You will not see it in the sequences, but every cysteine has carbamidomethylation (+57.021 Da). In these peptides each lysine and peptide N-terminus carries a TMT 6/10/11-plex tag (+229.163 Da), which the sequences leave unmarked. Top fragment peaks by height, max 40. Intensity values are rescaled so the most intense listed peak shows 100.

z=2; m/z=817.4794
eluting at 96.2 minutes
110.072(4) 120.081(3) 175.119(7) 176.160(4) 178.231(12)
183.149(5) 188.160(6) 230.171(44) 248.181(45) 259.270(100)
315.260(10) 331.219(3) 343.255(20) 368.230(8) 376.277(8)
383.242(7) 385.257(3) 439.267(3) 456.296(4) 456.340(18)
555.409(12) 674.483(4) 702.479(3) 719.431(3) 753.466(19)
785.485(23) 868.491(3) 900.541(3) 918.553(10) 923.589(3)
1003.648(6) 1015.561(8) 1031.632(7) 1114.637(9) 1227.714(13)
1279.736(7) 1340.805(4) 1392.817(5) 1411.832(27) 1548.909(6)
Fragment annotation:
imm(F)	120.081
y1	175.119
cleaved tag	230.171
a1	315.260
b1	343.255
y3-NH3	368.230
y3	385.257
y4-NH3	439.267
y4	456.296
b2	456.340
b3	555.409
a4	674.483
b4	702.479
y7-CH4SO	753.466
precursor-CH4SO++	785.485
y8-CH4SO	868.491
b6-H2O	900.541
b6	918.553
a7	1003.648
y9-CH4SO	1015.561
b7	1031.632
y10-CH4SO	1114.637
y11-CH4SO	1227.714
Likeliest peptide: LLVFDTIM[Oxidation]APLR
Est. probability: 99%
Mods: oxidation on M8
Theoretical neutral mass: 1632.9476 Da
Explained intensity: 49%
Bonds covered: 9 of 11
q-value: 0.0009
Protein: Sporulation protein YjcA (yjcA, O31623)
Observed mass: 1632.944 Da
Stretches of unproven order: D5-T6, P10-L11

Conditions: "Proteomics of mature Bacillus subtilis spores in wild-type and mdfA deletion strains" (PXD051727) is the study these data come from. Biological source: Bacillus subtilis PY79. Sample details: strain: PY79; material: mature spores; extract: high pH reversed-phase peptide fraction; fraction: 8. The protease used was trypsin. MS/MS acquired on Orbitrap Fusion.